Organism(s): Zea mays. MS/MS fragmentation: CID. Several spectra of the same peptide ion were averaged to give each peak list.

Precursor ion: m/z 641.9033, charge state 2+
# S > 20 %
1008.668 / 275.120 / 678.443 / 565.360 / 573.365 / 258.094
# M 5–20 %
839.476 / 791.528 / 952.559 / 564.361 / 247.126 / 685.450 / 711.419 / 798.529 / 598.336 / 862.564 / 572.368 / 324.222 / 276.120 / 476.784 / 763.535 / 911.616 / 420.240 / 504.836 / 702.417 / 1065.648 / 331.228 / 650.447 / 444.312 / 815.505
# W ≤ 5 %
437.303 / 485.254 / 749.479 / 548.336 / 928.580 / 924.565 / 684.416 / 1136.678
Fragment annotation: 331.228 y3+, 444.312 y4+, 572.368 y5+, 685.450 y6+, 798.529 y7+, 911.616 y8+, 1008.668 y9+, 504.836 y9++, 573.365 y10++, 275.120 b2+, 485.254 b4+, 598.336 b5+, 711.419 b6+, 839.476 b7+, 420.240 b7++, 952.559 b8+, 476.784 b8++, 1065.648 b9+, 1136.678 b10+, 247.126 a2+, 924.565 a8+, 324.222 internal PLL, 437.303 internal PLLL, 565.360 internal PLLLQ, 678.443 internal PLLLQL, 276.120 b2+ isotope
Candidate peptides:
#1 HHPLLLQLIAK | secure
Calculated mass: 1281.7921 Da